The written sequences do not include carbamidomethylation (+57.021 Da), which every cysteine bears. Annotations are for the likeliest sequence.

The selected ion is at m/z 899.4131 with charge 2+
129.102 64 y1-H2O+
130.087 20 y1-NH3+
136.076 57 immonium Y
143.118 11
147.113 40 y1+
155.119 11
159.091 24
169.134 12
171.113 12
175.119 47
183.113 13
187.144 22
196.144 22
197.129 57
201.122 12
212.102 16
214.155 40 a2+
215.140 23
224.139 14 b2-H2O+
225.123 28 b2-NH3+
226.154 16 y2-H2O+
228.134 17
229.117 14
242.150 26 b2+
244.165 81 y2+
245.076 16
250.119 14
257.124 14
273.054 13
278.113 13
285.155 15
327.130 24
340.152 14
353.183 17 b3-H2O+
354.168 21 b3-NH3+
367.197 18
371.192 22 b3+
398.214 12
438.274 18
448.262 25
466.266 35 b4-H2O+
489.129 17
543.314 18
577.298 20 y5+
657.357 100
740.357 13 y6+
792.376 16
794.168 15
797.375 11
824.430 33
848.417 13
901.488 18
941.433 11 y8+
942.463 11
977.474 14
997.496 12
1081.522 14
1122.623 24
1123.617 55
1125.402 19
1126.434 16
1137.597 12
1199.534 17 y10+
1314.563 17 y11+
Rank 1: QLELDEENSYEGFPK, 99%
PTMs: none
Formula: C79H116N18O30
Calculated mass: 1796.8105 Da
Error: +0.7 ppm
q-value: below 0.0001
Protein match: Calpain catalytic domain-containing protein (A0A5K4F2L7)
Position in protein: 604-618
Neutral mass: 1796.812 Da
Order not shown by the fragments: Q1-L2, N8-S9, E11-F13

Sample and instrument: This one is from Schistosoma mansoni. Conditions of this sample: material: male head; time: adult, 45 days after mouse infection; sex: male. Proteolytic enzyme: trypsin.